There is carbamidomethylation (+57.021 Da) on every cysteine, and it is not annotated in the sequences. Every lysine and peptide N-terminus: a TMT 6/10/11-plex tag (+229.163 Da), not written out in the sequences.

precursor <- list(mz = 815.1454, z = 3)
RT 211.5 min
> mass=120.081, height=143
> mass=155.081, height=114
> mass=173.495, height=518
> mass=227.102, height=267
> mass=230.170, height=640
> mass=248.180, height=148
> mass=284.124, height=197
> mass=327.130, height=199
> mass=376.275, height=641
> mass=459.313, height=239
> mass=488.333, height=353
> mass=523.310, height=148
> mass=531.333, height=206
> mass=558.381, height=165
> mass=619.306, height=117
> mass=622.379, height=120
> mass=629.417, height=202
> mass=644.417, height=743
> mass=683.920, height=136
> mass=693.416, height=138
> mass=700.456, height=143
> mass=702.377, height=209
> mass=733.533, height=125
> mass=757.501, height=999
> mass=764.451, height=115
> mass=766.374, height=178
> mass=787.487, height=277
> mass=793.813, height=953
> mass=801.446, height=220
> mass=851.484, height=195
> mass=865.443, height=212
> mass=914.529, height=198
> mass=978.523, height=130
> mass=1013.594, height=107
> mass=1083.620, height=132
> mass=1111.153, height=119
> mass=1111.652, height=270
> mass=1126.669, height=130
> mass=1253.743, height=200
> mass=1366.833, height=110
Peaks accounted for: 376.275: y(1) +K; 733.533: y(2) +K; 488.333: y(4)++ +EL; 1253.743: y(6) +YD; 1366.833: y(7) +L; 683.920: y(7)++; 619.306: b(5); 766.374: b(6) +F; 865.443: b(7) +V; 978.523: b(8) +L; 702.377: b(6)-CH4SO; 801.446: b(7)-CH4SO; 914.529: b(8)-CH4SO; 1013.594: b(9)-CH4SO; 793.813: precursor-CH4SO+++; 120.081: imm. F; 230.170: tag ion
Peptide candidates:
* GM[Oxidation]GGAFVLVLYDELKK (uncertain, 50%)
* GM[Oxidation]GGAFVLVLYDEIKK (uncertain, 50%)
The I/L forms fit the peaks equally well.
Measured neutral mass: 2442.414 Da
Likely interfering peptide: TVTLIPGDGIGPEISAAVM[Oxidation]K [z=3] - 523.310: y(2); 531.333: b(3); 622.379: y(3); 644.417: b(4); 693.416: y(4); 757.501: b(5); 764.451: y(5); 851.484: y(6); 1083.620: b(9)

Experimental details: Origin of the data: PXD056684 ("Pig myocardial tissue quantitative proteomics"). Taxon: Sus scrofa domesticus. Recorded for this sample: strain: Large White; material: myocardial tissue. The digesting enzyme was trypsin. Instrument: Orbitrap Fusion (fragmentation by HCD).